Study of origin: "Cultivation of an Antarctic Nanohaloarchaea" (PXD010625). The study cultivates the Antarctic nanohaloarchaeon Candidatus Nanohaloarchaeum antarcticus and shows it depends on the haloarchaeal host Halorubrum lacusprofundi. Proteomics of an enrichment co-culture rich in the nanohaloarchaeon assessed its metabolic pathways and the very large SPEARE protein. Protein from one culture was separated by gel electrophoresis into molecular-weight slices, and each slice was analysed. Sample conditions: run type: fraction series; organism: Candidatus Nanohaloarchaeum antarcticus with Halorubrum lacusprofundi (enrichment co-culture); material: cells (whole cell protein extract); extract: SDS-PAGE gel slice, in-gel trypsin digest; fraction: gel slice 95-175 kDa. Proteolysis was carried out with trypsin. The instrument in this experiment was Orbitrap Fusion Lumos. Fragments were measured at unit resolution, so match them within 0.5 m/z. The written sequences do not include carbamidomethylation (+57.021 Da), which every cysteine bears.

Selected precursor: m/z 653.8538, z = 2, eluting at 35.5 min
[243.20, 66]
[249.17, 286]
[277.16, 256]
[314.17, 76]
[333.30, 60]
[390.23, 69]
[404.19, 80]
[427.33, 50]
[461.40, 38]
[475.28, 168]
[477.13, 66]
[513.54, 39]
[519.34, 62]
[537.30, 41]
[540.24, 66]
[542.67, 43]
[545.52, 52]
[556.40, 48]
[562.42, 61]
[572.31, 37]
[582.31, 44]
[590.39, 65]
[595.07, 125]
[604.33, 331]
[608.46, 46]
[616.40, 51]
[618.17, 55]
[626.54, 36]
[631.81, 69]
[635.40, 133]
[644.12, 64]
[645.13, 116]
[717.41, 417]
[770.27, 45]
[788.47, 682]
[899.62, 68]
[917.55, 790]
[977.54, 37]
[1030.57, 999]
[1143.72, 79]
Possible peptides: {"YLLEAIEAAGTR": "99%"}
Modifications: none
Calculated mass: 1305.6929 Da
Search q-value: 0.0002
Fragment annotation: y3 at 333.30; y4 at 404.19; y5 at 475.28; y6 at 604.33; y7 at 717.41; y8 at 788.47; y9 at 917.55; y10 at 1030.57; y11 at 1143.72; b2 at 277.16; b3 at 390.23; b4 at 519.34; b5 at 590.39; y9-H2O at 899.62; a2 at 249.17; a5 at 562.42; p-H2O²⁺ at 645.13